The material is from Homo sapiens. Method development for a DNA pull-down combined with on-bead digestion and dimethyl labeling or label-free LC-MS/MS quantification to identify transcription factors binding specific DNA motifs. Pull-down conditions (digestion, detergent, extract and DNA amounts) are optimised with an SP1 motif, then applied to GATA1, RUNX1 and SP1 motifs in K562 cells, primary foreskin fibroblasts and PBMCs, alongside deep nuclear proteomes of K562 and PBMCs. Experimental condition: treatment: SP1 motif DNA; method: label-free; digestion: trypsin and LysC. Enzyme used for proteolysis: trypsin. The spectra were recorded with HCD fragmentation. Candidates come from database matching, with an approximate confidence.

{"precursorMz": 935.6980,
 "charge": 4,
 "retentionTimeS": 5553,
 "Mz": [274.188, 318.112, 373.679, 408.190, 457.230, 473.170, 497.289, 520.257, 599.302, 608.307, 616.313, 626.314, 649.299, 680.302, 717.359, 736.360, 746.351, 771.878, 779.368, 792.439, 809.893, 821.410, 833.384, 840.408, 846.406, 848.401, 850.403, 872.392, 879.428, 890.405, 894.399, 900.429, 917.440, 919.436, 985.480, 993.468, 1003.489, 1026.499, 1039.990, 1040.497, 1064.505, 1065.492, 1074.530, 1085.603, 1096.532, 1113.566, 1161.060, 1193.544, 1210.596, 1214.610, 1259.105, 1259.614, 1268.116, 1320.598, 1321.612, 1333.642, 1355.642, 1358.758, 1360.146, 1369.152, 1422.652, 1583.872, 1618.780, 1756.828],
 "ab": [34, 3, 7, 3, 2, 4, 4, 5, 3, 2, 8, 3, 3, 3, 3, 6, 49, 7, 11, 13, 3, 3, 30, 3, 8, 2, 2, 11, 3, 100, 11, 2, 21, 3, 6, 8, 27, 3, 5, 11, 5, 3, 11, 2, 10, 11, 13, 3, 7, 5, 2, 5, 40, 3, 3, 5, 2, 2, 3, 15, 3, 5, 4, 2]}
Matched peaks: 274.188: y2, 520.257: y4, 649.299: y5, 746.351: y6, 373.679: y6++, 833.384: y7, 890.405: y8, 1003.489: y9, 1074.530: y10, 1320.598: y12, 616.313: b5, 717.359: b6, 846.406: b7, 917.440: b8, 1113.566: b10, 1214.610: b11, 736.360: b13++, 771.878: b14++, 821.410: b15++, 1756.828: b16, 1039.990: b20++, 1096.532: b21++, 1161.060: b22++, 1210.596: b23++, 1268.116: b24++, 1333.642: b25++, 1369.152: b26++, 408.190: y7-H2O++, 872.392: y8-H2O, 985.480: y9-H2O, 599.302: b11-NH3++, 1259.105: b24-H2O++, 1360.146: b26-H2O++, 318.112: internal DMA, 457.230: internal LEVD, 473.170: internal PEMD, 626.314: internal PVTQEA, 1040.497: b20++ M+1, 1259.614: b24-H2O++ M+1, 1321.612: y12 M+1
Sequences that fit:
  KEMQVTEAPVTQEAVN[Deamidated]GHGALEVDMALGSPEMDVR (0.99)
Mods: deamidation on N16 | Molecular formula: C156H255N43O57S3 | Intensity explained: 83% | Protein match: DNA-directed RNA polymerase I subunit RPA34 (POLR1G, O15446) | Position in protein: 177-211 | Protein's organism: Homo sapiens | Residues whose order the peaks leave open: K1-V5, P9-V10, Q12-E13, G17-A20, M32-D33, V34-R35